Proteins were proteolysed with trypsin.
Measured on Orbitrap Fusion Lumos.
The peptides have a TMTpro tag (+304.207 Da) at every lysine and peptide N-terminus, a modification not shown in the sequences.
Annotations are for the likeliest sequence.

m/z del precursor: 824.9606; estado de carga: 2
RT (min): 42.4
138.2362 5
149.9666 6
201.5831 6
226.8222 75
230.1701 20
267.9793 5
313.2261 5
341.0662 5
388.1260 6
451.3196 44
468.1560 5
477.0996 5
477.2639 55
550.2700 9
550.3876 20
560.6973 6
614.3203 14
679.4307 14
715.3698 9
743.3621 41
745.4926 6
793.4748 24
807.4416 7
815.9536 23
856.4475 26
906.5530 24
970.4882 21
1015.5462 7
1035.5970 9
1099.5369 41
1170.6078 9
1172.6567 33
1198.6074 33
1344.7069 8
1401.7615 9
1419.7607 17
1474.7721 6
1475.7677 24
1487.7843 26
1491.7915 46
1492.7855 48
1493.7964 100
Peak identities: 451.3196 y1 +K | 550.3876 y2 +V | 679.4307 y3 +E | 793.4748 y4 +N | 906.5530 y5 +L | 1035.5970 y6 +E | 1172.6567 y7 +H | 477.2639 b2 +GD | 614.3203 b3 +H | 743.3621 b4 +E | 856.4475 b5 +L | 970.4882 b6 +N | 1099.5369 b7 +E | 550.2700 b7^2 | 1198.6074 b8 +V | 715.3698 a4 | 1170.6078 a8 | 815.9536 parent-H2O^2
Call: GDHELNEVK [99%]
Mods: only the fixed ones
Chemical formula: C59[13C]14H119N15[15N]4O23
Monoisotopic mass: 1647.9077 Da
Mass error: -0.7 ppm
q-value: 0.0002